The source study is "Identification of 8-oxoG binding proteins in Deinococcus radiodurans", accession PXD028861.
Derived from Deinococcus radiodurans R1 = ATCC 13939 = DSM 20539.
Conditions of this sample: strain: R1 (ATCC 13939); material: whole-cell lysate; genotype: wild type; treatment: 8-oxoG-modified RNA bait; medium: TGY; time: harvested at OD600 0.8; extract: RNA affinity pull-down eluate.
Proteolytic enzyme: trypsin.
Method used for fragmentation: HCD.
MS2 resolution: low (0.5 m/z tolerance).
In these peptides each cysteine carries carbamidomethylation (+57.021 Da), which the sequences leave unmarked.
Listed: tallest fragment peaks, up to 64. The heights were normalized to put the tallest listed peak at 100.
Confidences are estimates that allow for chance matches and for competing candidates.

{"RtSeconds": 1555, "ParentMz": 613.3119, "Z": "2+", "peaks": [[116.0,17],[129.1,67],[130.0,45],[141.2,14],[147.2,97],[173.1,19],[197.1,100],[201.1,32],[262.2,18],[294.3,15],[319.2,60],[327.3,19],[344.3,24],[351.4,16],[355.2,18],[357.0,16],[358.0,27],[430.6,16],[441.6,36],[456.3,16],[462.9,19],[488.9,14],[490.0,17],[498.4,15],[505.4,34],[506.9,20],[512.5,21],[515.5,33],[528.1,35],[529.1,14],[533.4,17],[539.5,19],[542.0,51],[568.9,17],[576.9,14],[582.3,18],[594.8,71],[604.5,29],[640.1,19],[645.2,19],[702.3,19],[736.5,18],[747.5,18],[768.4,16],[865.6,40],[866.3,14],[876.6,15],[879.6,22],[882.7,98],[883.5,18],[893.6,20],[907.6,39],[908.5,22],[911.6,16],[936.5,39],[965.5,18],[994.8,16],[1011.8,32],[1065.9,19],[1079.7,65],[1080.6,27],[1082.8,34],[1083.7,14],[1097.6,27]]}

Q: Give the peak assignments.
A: 147.2 [y1 +K], 262.2 [y2 +D], 319.2 [y3 +G], 515.5 [y5 +PV], 768.4 [y7 +RP], 882.7 [y8 +N], 1011.8 [y9 +E], 1082.8 [y10 +A], 542.0 [y10²⁺], 344.3 [b3 +(ac)-TAE], 907.6 [b8], 1079.7 [b10 +GD], 129.1 [y1-H2O], 498.4 [y5-NH3], 116.0 [a1], 604.5 [precursor-H2O²⁺], 883.5 [y8 13C], 908.5 [b8 13C], 1080.6 [b10 13C], 1083.7 [y10 13C]

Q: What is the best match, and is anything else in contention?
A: (ac)-TAENRPPVGDK
Confidence in the match: confident

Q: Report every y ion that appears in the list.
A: y1, y2, y3, y5, y7, y8, y9 and y10.

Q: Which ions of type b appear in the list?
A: b3, b8 and b10.

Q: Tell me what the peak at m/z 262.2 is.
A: m/z 262.2 is labelled y2, which refers to the last 2 residues (DK), charge 1+.

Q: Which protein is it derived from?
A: Demethylmenaquinone methyltransferase (menG, Q9RRT0), residues 2 to 12.